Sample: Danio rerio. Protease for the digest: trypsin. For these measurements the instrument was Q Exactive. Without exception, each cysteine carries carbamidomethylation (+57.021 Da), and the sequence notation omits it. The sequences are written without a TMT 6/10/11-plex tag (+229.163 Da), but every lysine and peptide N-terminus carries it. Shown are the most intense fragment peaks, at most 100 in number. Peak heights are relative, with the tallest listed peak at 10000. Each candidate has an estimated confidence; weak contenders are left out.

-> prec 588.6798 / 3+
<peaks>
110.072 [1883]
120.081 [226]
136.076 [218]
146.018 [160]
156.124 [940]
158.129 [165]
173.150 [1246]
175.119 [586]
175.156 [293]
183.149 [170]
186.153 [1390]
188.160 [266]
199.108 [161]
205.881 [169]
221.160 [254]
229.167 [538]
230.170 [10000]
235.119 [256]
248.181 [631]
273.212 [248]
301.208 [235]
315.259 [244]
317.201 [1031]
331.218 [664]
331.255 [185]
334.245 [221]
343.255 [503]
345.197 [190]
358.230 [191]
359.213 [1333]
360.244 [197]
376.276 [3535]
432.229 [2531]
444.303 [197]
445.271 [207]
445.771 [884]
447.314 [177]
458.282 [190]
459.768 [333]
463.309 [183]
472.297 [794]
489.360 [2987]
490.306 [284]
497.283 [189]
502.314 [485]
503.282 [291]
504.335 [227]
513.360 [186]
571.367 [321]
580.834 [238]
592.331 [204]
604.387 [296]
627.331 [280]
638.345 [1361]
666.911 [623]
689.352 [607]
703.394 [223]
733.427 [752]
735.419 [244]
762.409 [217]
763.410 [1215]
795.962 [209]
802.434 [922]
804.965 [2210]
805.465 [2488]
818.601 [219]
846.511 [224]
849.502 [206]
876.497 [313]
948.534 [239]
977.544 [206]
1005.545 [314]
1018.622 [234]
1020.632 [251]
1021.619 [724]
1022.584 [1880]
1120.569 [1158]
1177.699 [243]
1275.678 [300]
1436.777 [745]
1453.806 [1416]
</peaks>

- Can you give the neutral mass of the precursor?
  From (m/z − 1.00728) × 3 we get 1763.018 Da.

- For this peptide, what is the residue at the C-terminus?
  Lysine [K].

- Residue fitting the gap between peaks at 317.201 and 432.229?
  The interval measures 115.028 and matches aspartate (D), residue mass 115.027.

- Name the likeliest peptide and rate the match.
  SDKEIEDLK - firm

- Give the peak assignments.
  230.170,whole tag
317.201,b1
376.276,y1
432.229,b2
459.768,b4++
489.360,y2
580.834,b6++
604.387,y3
638.345,b7++
666.911,y7++
733.427,y4
846.511,y5
1275.678,b7